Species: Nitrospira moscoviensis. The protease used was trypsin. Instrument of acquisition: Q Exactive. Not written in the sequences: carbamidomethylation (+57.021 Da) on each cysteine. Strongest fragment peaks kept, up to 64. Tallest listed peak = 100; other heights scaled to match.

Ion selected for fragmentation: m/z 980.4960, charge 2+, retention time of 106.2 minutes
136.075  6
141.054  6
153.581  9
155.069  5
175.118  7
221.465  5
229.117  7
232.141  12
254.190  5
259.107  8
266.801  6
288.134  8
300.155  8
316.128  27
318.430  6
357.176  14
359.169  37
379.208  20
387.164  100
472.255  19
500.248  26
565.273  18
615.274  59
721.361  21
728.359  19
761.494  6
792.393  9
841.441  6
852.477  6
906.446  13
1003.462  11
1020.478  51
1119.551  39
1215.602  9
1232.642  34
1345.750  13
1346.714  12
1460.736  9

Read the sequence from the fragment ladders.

The neutral mass calculated from the precursor m/z 980.4960 and charge 2+ is 1958.977 Da.

y ladder (C-terminus first), start = water + proton (19.018):
y1 175.118: +156.100 = R
y2 232.141: +57.023 = G
y3 379.208: +147.067 = F
y(n) 565.273: +186.065 = a gap, perhaps W, or A + D, or E + G
y(n) 721.361: +156.088 = a gap, perhaps R, or G + V
y(n) 792.393: +71.032 = A
y(n) 906.446: +114.053 = N
y(n) 1020.478: +114.032 = N
y(n) 1119.551: +99.073 = V
y(n) 1232.642: +113.091 = L/I
y(n) 1460.736: +228.094 = a gap, perhaps D + L/I, or E + V, or M + P, or N + N
From the end of the y ladder to the whole peptide (MH+): 499.25 = a stretch that the mass alone does not identify

b ladder as read from the N-terminus, with a proton (1.007) as the base:
b2 259.107: +258.100 = a mass that would fit E + E
b3 316.128: +57.021 = G
b4 387.164: +71.036 = A
b5 500.248: +113.084 = L/I
b6 615.274: +115.026 = D
b7 728.359: +113.085 = L/I
b8 841.441: +113.082 = L/I

So far the sequence reads [gap 258.100]GALDLLVNNA[gap 156.088][gap 186.065]FGR, with masses in place of the unread parts. L is written for L/I.

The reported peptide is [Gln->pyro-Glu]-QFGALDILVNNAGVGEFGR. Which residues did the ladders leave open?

258.100: [Gln->pyro-Glu]-QF, 258.100 by calculation
156.088: GV, 156.090 by calculation
186.065: GE, 186.064 by calculation
Calculated mass 1958.985 Da; observed 1958.977 Da.

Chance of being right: 0.99
Peak labels:
ion	m/z
y1	175.12
int. LD	229.12
y2	232.14
b2	259.11
a3	288.13
int. ALD	300.16
b3	316.13
int. GALD	357.18
a4	359.17
y3	379.21
b4	387.16
a5	472.26
b5	500.25
y5	565.27
b6	615.27
y7	721.36
b7	728.36
y8	792.39
b8	841.44
y9	906.45
y10-NH3	1003.46
y10	1020.48
y11	1119.55
y12-NH3	1215.60
y12	1232.64
y14	1460.74